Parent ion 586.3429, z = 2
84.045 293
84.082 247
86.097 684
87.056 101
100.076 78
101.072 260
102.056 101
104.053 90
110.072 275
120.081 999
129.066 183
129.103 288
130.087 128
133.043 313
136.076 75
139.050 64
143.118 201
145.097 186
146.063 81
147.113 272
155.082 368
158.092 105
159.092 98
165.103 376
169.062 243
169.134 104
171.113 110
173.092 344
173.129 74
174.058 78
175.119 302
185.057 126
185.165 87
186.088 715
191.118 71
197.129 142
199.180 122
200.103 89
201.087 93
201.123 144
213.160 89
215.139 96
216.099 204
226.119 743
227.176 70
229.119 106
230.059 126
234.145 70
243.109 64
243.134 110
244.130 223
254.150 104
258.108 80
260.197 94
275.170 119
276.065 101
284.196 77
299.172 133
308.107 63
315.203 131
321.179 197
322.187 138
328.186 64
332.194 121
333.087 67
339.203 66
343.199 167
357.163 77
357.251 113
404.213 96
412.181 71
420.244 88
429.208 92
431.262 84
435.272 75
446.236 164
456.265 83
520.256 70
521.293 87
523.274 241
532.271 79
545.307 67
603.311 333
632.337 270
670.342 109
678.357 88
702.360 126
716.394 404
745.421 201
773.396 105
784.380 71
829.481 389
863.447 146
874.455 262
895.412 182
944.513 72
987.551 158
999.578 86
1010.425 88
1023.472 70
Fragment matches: y1 +K = 147.113, y3 +GA = 275.170, y4 +E = 404.213, y5 +Q = 532.271, y6 +A = 603.311, y7 +L = 716.394, y8 +L = 829.481, y10 +AV = 999.578, b2 +AT = 173.092, b3 +A = 244.130, b4 +V = 343.199, y1-H2O = 129.103, y1-NH3 = 130.087, y2-NH3 = 201.123, y9-NH3^2 = 456.265, b2-H2O = 155.082, b3-H2O = 226.119, a2 = 145.097, a4 = 315.203, internal EGA = 258.108, internal AVL = 284.196, E-H2O immonium = 84.045, K-NH3 immonium = 84.082, L/I immonium = 86.097, Q immonium = 101.072, E immonium = 102.056
Likeliest peptide: ATAVLLAQEGAK (90%)
Modified residues: none
Elemental formula: C51H90N14O17
Calculated monoisotopic mass: 1170.6608 Da
Mass error: +8.9 ppm
Matched intensity: 37%
Bond coverage: 9 of 11
Observed mass: 1170.671 Da
Further peaks fit a co-eluting peptide: FC(cam)DNLTVSSK, charge 2, m/z 585.78; its peaks: y2 = 234.145, b2 = 308.107, y3 = 321.179, y4 = 420.244, y5 = 521.293, y8 = 863.447, y9 = 1023.472

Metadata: Cleavage enzyme: trypsin. For these spectra the fragmentation method was HCD.